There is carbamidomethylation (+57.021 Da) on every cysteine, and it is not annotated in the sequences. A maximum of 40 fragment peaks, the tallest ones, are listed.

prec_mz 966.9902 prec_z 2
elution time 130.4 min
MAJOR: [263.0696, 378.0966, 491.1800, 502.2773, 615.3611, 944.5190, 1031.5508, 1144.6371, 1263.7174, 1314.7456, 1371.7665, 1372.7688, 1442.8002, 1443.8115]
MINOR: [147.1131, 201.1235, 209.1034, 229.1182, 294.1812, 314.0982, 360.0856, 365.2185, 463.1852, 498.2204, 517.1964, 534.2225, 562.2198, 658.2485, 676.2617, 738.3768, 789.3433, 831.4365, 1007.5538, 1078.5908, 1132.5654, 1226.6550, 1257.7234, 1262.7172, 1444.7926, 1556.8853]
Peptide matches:
  M[+15.9949]DDLAGGLISLSELHAFK | secure, 99%
Modified residues: oxidation on M1; Molecular formula: C85H137N21O28S; Precursor error: -0.2 ppm; Cleavages seen: 15 of 17; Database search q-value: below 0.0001; Protein: Globin domain-containing protein (LOC127357144, A0A8P4KR17); Position in protein: 89-106; Precursor neutral mass: 1931.966 Da
What each peak is:
| m/z | ion |
|---|---|
| 147.1131 | y1 |
| 294.1812 | y2 |
| 365.2185 | y3 |
| 502.2773 | y4 |
| 615.3611 | y5 |
| 831.4365 | y7 |
| 944.5190 | y8 |
| 1031.5508 | y9 |
| 1144.6371 | y10 |
| 1257.7234 | y11 |
| 1314.7456 | y12 |
| 1371.7665 | y13 |
| 1442.8002 | y14 |
| 263.0696 | b2 |
| 378.0966 | b3 |
| 491.1800 | b4 |
| 562.2198 | b5 |
| 676.2617 | b7 |
| 789.3433 | b8 |
| 314.0982 | b3-CH4SO |
| 360.0856 | b3-H2O |
| 498.2204 | b5-CH4SO |
| 658.2485 | b7-H2O |
| 463.1852 | a4 |
| 534.2225 | a5 |
| 201.1235 | IS internal |
| 209.1034 | HA internal |
| 229.1182 | DL internal |
| 1372.7688 | y13 iso1 |
| 1443.8115 | y14 iso1 |

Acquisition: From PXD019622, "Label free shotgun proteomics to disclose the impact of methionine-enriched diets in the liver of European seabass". The sample was sourced from Dicentrarchus labrax. Experimental condition: material: liver; time: 85 days of feeding. Protease used: trypsin. Acquisition was done on Q Exactive.